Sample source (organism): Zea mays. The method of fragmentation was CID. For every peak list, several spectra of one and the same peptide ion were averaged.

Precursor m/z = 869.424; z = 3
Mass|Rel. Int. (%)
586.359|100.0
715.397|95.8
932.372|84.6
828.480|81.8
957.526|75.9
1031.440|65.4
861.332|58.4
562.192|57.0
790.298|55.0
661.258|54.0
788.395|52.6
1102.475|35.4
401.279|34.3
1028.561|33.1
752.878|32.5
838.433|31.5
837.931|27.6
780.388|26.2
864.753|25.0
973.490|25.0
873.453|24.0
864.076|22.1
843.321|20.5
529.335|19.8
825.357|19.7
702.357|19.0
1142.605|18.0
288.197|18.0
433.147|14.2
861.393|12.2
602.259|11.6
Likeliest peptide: SSEEEVEAAVATFNNAELEGQLIR
Match confidence: 0.99
Theoretical neutral mass: 2605.2508 Da | Intensity explained: 91% | Backbone bonds with an ion: 18 of 23
Fragment ions: y5 586.359 | y6 715.397 | b9 932.372 | y7 828.480 | y8 957.526 | b10 1031.440 | b8 861.332 | b5 562.192 | b7 790.298 | b6 661.258 | y14²⁺ 788.395 | b11 1102.475 | y3 401.279 | y9 1028.561 | y13²⁺ 752.878 | y15²⁺ iso1 838.433 | y15²⁺ 837.931 | y18²⁺ 973.490 | y16²⁺ 873.453 | b8-H2O 843.321 | y4 529.335 | y12²⁺ 702.357 | y10 1142.605 | y2 288.197 | b4 433.147